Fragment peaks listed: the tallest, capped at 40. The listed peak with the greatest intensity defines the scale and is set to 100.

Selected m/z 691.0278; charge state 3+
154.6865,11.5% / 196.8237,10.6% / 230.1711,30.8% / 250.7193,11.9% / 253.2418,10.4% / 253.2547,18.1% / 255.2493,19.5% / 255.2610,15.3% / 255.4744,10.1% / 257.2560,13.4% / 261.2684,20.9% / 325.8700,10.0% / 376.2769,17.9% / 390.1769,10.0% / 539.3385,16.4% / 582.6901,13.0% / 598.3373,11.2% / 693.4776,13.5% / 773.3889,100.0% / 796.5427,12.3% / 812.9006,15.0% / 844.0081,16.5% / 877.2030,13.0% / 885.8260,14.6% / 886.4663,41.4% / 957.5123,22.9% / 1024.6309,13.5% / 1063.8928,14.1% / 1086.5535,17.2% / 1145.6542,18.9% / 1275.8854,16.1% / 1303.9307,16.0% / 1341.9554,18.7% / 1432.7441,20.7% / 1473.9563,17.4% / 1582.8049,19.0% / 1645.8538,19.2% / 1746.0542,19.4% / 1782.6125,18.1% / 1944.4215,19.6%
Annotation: 376.2769 [y1], 539.3385 [y2], 773.3889 [b5], 886.4663 [b6], 957.5123 [b7], 1086.5535 [b8], 230.1711 [intact tag]
Peptide call: [TMT6plex]-VDVDDLAEIAM[Oxidation]DYK[TMT6plex] (90%)
Matched intensity: 33%; Backbone bonds with an ion: 6 of 13; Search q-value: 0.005; Order not fixed by the main ion series: V1-D5, I9-D12

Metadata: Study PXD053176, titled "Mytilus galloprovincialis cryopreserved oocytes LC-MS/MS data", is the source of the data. Organism: Mytilus galloprovincialis. The sample: material: oocytes; multiplexed conditions: seawater control, DMSO 1.5 M, ethylene glycol 1.5 M, each cryoprotectant with flash freezing or monitored slow freezing; fraction: 3. Digestion of the proteins employed trypsin. Which instrument? LTQ Orbitrap Elite.